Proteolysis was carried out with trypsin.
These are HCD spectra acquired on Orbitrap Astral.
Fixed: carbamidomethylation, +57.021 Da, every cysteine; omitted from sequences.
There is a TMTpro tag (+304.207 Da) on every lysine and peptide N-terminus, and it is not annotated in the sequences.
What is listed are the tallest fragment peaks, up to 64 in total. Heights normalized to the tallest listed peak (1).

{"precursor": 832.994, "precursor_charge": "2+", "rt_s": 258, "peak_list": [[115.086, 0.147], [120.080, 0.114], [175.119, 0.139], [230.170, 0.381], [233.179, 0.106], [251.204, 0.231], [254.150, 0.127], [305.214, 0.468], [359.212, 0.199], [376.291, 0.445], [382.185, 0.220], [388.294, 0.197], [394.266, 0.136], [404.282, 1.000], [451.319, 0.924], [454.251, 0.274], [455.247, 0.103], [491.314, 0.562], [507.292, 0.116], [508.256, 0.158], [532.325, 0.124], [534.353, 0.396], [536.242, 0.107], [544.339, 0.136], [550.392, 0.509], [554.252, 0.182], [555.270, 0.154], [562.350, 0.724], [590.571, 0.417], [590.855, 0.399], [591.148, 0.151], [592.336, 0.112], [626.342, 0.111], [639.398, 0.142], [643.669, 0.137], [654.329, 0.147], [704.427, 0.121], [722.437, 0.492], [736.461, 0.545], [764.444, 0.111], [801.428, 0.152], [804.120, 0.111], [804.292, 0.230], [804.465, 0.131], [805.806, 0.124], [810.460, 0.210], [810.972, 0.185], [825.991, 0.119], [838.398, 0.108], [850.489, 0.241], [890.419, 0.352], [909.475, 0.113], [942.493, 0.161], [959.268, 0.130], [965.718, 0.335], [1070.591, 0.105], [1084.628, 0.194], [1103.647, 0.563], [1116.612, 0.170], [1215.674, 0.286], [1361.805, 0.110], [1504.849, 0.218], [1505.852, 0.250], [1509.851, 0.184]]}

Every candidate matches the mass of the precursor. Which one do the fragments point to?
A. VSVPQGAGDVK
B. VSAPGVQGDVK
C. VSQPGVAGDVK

B; VSAPGVQGDVK.

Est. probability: 99%
Labelled peaks:
mz,ion
254.150,int PGV
305.214,whole tag
376.291,a1
404.282,b1
451.319,y1
491.314,b2
534.353,a3
544.339,b3-H2O
550.392,y2
554.252,int PGVQGD
562.350,b3
704.427,y4-H2O
722.437,y4
850.489,y5
1103.647,y8